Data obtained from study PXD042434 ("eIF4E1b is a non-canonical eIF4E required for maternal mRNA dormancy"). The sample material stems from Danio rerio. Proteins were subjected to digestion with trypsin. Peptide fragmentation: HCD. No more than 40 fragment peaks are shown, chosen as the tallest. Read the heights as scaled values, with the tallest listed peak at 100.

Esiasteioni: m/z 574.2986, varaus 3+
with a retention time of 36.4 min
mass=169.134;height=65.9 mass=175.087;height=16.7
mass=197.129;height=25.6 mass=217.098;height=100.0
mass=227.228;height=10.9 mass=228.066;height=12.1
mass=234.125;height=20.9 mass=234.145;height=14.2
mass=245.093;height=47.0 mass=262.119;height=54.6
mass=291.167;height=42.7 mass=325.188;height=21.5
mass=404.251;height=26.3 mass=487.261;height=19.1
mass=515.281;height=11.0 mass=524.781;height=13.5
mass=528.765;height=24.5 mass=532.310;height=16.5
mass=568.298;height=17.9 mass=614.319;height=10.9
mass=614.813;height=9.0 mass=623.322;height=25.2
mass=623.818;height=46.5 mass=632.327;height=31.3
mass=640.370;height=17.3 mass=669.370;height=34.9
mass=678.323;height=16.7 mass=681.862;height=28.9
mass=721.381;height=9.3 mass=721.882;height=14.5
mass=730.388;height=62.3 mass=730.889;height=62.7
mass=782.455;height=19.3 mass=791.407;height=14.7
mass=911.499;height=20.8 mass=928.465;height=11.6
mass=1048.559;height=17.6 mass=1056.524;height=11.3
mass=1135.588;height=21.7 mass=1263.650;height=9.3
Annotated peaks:
ion	m/z
int PV-CO	169.13
int PV	197.13
a(2)	234.13
y(2)	234.15
b(2)-NH3	245.09
b(2)	262.12
y(3)	291.17
int PVQ	325.19
y(4)	404.25
y(13)(3+)	487.26
y(5)-NH3	515.28
y(9)(2+)	524.78
y(5)	532.31
y(10)(2+)	568.30
y(11)-H2O(2+)	623.32
y(11)-NH3(2+)	623.82
y(11)(2+)	632.33
y(6)	669.37
int PVQSHE	678.32
y(12)(2+)	681.86
y(13)-H2O(2+)	721.38
y(13)-NH3(2+)	721.88
y(13)(2+)	730.39
y(13)(2+) iso1	730.89
y(7)	782.46
y(8)	911.50
y(9)	1048.56
y(10)	1135.59
y(11)	1263.65
Proposed sequence: FNPVQSHEIHQIGSK
Probability correct: 99%
Intensity explained: 77%
Cleavages seen: 12 of 14
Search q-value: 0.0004
From protein: POU domain, class 6, transcription factor 2 isoform X1 (si:ch211-146l10.8, A0A140LFX8)
Protein positions: 532-546
Protein's organism: Danio rerio
Observed mass: 1719.874 Da